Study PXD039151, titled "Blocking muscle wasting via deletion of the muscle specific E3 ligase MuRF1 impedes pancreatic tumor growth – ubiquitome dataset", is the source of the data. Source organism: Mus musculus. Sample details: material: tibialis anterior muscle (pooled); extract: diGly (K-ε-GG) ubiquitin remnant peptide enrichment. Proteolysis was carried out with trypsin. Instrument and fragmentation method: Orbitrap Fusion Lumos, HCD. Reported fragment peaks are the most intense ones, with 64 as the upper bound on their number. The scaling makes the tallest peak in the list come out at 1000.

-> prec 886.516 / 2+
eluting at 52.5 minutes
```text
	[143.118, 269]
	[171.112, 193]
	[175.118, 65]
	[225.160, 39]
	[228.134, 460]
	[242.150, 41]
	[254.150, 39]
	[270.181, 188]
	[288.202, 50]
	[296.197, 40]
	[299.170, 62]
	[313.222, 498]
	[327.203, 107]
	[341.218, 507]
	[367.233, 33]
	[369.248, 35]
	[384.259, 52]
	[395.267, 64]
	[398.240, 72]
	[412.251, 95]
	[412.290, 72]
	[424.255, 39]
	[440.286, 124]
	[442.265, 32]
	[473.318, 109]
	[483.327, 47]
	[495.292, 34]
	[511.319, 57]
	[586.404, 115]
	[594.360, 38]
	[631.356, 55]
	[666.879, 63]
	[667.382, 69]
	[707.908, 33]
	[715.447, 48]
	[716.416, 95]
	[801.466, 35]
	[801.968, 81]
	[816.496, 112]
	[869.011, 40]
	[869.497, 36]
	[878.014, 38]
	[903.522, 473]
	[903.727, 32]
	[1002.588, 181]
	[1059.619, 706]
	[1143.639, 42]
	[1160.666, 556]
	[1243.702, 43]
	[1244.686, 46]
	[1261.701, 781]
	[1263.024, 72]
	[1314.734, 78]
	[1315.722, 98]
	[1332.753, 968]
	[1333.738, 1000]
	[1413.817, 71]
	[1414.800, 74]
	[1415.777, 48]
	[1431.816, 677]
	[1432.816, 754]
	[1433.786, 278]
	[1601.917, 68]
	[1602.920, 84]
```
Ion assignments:
  175.118 y1+
  288.202 y2+
  473.318 y4+
  586.404 y5+
  715.447 y6+
  816.496 y7+
  903.522 y8+
  1002.588 y9+
  1059.619 y10+
  1160.666 y11+
  1261.701 y12+
  631.356 y12++
  1332.753 y13+
  666.879 y13++
  1431.816 y14+
  716.416 y14++
  1601.917 y16+
  801.466 y16++
  171.112 b2+
  228.134 b3+
  341.218 b4+
  440.286 b5+
  511.319 b6+
  869.497 b10+
  1143.639 y11-NH3+
  1243.702 y12-H2O+
  1244.686 y12-NH3+
  1314.734 y13-H2O+
  1315.722 y13-NH3+
  1413.817 y14-H2O+
  1414.800 y14-NH3+
  707.908 y14-NH3++
  594.360 b7-H2O+
  143.118 a2+
  313.222 a4+
  412.290 a5+
  483.327 a6+
  878.014 precursor-NH3++
  270.181 internal VGI
  369.248 internal VGIV
  667.382 y13++ isotope
  1432.816 y14+ isotope
  1602.920 y16+ isotope
Likeliest peptide: AVGIVATTGVSTEIGKIR
Match probability: 99%
Other contenders: nothing close
Matched intensity: 80% | Bonds covered: 15 of 17 | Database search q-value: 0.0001 | Organism: Mus musculus